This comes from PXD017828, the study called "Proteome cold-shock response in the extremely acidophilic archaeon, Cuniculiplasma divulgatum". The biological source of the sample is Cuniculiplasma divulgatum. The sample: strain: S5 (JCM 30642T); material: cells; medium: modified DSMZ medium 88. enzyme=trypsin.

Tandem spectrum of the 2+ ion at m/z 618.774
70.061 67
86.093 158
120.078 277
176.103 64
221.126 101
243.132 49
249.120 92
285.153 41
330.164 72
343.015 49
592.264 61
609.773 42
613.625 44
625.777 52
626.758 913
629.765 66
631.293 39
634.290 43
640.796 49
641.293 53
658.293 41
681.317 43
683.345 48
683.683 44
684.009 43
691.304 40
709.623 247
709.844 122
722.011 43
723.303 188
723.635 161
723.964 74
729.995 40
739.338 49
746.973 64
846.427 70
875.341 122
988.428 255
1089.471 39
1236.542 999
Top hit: FTIDDFESQI with a sodium ion in place of a proton (+21.982 Da) (unlocalised)
Posterior probability: 90%
From protein: Small ribosomal subunit protein uS2 (rps2, A0A1N5TBS9)
Species: Cuniculiplasma divulgatum
Annotated peaks: [(1236.542, "precursor+"), (988.428, "y8+"), (875.341, "y7+"), (221.126, "a2+"), (249.120, "b2+"), (330.164, "y3-NH3+"), (592.264, "b5+"), (243.132, "y2-NH3+"), (739.338, "b6+"), (609.773, "precursor-H2O++"), (1089.471, "y9+")]